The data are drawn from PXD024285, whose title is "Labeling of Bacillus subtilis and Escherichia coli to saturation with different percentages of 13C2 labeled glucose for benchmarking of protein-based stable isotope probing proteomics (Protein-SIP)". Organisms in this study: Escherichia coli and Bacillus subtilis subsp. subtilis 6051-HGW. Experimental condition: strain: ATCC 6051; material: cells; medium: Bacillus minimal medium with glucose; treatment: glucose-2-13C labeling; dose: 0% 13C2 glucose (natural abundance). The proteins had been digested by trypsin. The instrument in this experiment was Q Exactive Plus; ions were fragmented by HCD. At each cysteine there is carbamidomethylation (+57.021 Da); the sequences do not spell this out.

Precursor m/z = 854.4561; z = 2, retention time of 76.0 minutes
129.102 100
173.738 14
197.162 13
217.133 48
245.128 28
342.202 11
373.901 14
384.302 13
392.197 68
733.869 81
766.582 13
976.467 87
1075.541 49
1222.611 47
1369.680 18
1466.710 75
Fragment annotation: y11+ at 976.467, y12+ at 1075.541, y13+ at 1222.611, y14+ at 1369.680, y15++ at 733.869, y1-H2O+ at 129.102, internal-PF-CO at 217.133, internal-PF at 245.128, internal-PFF at 392.197
Best match: KIPFFVGGSADLAGSNK (probable, 90%)
Mods: none
Molecular formula: C78H122N20O23
Calculated mass: 1706.8992 Da
Precursor error: -0.9 ppm
Intensity explained: 77%
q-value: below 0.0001
Protein's organism: Bacillus subtilis
Stretches of unproven order: K1-I2, G7-K17